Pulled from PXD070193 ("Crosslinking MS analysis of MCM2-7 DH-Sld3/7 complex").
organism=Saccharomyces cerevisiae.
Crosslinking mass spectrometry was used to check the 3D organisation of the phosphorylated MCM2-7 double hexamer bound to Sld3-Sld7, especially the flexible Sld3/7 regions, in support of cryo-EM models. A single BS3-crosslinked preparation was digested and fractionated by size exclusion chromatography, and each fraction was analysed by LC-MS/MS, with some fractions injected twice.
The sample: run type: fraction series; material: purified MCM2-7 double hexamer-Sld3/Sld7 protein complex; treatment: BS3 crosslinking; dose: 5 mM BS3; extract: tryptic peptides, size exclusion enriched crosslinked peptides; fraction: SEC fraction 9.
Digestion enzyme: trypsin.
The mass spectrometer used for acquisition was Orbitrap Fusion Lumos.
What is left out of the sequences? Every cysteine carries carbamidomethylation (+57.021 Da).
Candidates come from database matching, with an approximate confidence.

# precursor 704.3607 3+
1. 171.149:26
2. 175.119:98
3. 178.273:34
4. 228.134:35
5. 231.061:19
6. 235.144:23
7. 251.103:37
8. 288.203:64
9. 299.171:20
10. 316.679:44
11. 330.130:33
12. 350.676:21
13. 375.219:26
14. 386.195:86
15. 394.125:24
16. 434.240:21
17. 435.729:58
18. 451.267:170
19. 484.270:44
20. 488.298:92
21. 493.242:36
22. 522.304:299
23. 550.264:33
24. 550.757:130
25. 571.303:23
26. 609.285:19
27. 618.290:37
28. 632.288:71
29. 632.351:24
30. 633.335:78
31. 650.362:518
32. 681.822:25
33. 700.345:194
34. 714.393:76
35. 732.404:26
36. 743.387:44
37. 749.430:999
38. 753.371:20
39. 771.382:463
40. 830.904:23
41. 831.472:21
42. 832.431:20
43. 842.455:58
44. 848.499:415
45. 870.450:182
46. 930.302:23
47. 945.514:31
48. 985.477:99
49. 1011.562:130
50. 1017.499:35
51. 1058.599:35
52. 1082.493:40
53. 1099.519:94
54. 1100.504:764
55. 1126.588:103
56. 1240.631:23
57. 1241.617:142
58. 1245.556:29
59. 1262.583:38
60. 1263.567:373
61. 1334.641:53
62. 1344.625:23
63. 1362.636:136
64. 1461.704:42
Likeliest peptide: RPVMSEAVN[Deamidated]DYVVQAYIR (confidence 99%)
PTMs: deamidation on N9 | Elemental formula: C93H147N25O29S | Monoisotopic mass: 2110.0517 Da | Precursor mass error: +4.0 ppm | Order not fixed by the main ion series: R1-M4
Peaks accounted for:
ion	m/z
y1+	175.119
int. VQ	228.134
int. N[Deamidated]D	231.061
y2+	288.203
int. VQA	299.171
int. VN[Deamidated]D	330.130
b6++	350.676
y6++	375.219
b7++	386.195
int. N[Deamidated]DY	394.125
y3-NH3+	434.240
b8++	435.729
y3+	451.267
b4+	484.270
b9++	493.242
y4+	522.304
b10++	550.757
b5+	571.303
b11++	632.288
y5-NH3+	633.335
y5+	650.362
b12++	681.822
b6+	700.345
y6-NH3+	732.404
a7+	743.387
y6+	749.430
b7-H2O+	753.371
b7+	771.382
b15++	830.904
y7-NH3+	831.472
a8+	842.455
y7+	848.499
b8+	870.450
b9+	985.477
y8+	1011.562
b10-H2O+	1082.493
b10+	1100.504
y9+	1126.588
y10+	1241.617
b11-H2O+	1245.556
b11+	1263.567
a12+	1334.641
b12-H2O+	1344.625
b12+	1362.636
b13+	1461.704